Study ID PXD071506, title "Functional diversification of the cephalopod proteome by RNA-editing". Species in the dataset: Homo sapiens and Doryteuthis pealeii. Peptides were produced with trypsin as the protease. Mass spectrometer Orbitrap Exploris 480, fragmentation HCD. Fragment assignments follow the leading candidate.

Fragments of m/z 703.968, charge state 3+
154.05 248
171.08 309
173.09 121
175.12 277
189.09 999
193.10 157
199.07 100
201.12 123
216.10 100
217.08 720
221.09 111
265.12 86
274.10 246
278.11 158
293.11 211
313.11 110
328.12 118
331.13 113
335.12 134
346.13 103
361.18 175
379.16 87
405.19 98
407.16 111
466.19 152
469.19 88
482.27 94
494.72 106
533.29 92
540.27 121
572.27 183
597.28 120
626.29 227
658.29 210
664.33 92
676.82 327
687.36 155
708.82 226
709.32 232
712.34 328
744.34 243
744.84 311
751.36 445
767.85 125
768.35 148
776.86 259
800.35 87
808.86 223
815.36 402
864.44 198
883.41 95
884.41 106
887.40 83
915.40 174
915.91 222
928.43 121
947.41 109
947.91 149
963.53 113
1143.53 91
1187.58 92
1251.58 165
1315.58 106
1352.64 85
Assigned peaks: 189.09 a2+ | 217.08 b2+ | 751.36 y6-CH4SO+ | 815.36 y6+ | 712.34 y13-CH4SO++ | 676.82 y12-CH4SO++ | 744.84 y13++ iso1 | 175.12 y1+ | 776.86 y14-CH4SO++ | 274.10 b3+ | 744.34 y13++ | 709.32 y12++ iso1 | 626.29 y11-CH4SO++ | 708.82 y12++ | 808.86 y14++ | 293.11 int YE | 658.29 y11++ | 864.44 y7-CH4SO+ | 572.27 y9++ | 1251.58 y11-CH4SO+ | 278.11 int GGY | 193.10 int GY-CO | 947.91 y17++ iso1 | 201.12 int IS | 173.09 int AT | 540.27 y9-CH4SO++ | 928.43 y7+ | 597.28 y4+ | 331.13 b4+ | 221.09 int GY | 407.16 int EGGY | 313.11 b4-H2O+ | 947.41 y17++ | 1315.58 y11+ | 216.10 int SQ | 199.07 b2-H2O+ | 405.19 y3-CH4SO+ | 533.29 y4-CH4SO+ | 664.33 y5-CH4SO+ | 1143.53 y9+ | 469.19 y3+ | 800.35 y14-NH3++ | 265.12 int YE-CO | 1352.64 y12-CH4SO+
Candidate peptides:
  SEGGYEATGDSQISMKM(ox)M(ox)R	confident, 98%
Monoisotopic mass: 2108.8813 Da; Matched intensity: 76%; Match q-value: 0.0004; Measured neutral mass: 2108.882 Da; Residues whose order the peaks leave open: S1-E2, G9-D10, S11-Q12, S14-M15